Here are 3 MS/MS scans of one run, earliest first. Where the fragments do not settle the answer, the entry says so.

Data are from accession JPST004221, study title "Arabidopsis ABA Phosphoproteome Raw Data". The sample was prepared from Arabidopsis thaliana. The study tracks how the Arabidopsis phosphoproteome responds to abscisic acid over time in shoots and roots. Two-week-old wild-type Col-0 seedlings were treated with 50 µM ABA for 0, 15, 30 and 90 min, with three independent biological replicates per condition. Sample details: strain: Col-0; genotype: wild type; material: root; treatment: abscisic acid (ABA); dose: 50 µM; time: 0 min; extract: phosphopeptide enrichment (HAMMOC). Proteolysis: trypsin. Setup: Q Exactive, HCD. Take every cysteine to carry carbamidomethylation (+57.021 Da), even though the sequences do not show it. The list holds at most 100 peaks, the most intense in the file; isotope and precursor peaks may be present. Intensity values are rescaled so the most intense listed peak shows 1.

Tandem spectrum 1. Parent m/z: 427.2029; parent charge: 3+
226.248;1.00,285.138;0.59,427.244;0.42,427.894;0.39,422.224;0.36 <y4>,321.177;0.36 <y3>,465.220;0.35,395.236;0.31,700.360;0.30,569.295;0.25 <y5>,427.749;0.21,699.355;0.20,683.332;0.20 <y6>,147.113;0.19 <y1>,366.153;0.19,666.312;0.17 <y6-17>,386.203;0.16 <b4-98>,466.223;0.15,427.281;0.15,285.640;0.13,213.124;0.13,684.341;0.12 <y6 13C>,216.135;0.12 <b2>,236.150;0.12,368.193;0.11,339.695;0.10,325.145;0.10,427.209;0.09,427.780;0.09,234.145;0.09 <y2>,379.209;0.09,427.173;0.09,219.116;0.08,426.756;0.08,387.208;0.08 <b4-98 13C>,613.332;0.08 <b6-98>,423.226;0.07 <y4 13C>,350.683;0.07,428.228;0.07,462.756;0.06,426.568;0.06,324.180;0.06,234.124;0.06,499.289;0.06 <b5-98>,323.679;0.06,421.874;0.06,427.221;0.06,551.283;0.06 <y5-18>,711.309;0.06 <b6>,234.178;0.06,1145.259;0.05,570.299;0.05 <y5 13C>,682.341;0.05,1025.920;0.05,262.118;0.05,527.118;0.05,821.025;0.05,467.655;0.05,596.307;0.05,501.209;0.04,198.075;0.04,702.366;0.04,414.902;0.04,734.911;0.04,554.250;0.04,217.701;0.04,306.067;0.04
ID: SKS(+79.97)TINFTSSK - uncertain, 45% / S(+79.97)KSTINFTSSK - uncertain, 45% / SKST(+79.97)INFTSSK - outside chance, 10%

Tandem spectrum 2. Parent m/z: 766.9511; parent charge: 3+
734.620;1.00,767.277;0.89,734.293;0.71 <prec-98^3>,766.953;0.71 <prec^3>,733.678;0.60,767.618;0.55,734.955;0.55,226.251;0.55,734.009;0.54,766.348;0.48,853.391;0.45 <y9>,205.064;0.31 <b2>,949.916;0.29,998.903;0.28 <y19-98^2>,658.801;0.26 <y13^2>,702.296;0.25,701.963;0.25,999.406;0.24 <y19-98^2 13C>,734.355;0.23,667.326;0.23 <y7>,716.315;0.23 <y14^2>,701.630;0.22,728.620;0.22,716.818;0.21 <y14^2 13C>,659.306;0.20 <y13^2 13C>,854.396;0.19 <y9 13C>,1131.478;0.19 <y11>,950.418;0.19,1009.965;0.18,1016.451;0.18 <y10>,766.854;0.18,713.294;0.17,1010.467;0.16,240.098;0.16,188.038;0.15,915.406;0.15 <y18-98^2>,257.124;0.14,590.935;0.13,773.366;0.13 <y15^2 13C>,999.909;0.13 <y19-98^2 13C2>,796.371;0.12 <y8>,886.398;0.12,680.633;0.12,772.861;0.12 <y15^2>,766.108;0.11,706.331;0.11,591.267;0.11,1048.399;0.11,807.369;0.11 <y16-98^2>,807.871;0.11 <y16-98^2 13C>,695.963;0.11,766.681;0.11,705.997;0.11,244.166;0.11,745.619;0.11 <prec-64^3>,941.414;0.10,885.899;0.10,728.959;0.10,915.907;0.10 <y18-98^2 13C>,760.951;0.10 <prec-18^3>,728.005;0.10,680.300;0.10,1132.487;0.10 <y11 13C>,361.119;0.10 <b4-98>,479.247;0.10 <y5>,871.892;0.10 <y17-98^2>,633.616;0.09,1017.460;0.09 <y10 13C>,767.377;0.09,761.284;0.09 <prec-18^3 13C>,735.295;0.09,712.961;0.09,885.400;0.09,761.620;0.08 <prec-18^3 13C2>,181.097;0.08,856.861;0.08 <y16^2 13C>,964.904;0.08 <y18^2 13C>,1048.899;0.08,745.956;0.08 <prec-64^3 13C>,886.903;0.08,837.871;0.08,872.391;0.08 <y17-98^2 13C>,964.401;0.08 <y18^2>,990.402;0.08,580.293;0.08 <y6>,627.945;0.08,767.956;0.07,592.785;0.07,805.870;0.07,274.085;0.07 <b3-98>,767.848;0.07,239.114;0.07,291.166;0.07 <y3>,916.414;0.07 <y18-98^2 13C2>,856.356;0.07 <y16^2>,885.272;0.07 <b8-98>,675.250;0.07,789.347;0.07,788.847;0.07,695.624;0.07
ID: GM(+15.99)S(+79.97)SES(+79.97)LDGKDYGESTSTSGK - secure, 98%
Elemental formula: C84H137N23O46P2S

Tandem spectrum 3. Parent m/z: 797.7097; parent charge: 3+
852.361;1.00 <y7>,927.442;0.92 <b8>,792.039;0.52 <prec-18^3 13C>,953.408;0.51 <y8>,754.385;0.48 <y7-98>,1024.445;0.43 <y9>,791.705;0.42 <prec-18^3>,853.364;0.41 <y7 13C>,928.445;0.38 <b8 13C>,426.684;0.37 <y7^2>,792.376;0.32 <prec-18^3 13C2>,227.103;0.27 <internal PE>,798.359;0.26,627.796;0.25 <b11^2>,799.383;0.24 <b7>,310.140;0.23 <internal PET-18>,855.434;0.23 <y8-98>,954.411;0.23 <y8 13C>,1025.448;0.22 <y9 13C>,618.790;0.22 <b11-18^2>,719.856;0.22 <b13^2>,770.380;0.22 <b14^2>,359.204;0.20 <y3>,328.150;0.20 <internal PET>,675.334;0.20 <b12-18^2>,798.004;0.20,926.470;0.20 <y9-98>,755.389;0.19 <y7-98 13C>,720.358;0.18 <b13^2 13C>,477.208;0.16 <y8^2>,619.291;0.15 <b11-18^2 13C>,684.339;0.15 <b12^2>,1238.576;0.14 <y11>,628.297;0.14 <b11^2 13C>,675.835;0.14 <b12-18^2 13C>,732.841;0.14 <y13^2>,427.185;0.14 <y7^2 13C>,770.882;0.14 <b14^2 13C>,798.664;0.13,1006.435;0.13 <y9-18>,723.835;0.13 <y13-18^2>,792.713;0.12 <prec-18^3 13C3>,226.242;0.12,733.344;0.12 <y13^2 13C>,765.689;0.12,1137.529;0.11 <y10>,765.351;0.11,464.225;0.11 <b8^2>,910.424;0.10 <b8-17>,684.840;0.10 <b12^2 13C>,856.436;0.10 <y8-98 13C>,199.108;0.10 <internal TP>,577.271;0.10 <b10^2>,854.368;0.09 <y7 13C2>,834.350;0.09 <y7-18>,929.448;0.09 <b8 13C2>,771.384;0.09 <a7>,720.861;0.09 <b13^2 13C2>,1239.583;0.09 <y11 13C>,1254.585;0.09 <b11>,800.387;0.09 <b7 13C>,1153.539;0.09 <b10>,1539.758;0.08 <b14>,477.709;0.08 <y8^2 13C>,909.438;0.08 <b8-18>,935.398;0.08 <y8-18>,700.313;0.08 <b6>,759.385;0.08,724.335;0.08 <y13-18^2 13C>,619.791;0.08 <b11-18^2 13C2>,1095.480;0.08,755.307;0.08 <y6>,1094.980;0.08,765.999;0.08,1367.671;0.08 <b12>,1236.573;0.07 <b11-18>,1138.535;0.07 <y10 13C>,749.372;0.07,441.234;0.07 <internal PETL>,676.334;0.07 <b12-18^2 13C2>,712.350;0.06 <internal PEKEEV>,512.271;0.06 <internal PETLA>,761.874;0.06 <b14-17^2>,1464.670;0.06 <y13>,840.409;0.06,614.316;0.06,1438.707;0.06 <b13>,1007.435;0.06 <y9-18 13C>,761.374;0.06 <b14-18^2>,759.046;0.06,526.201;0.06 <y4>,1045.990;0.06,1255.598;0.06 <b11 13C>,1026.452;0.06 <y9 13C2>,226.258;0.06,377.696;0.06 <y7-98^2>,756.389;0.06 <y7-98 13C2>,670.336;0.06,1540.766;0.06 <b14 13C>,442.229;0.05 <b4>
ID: SPEKEEVQPETLATPTQS(+79.97)PSR - secure, 99%
Elemental formula: C97H160N27O41P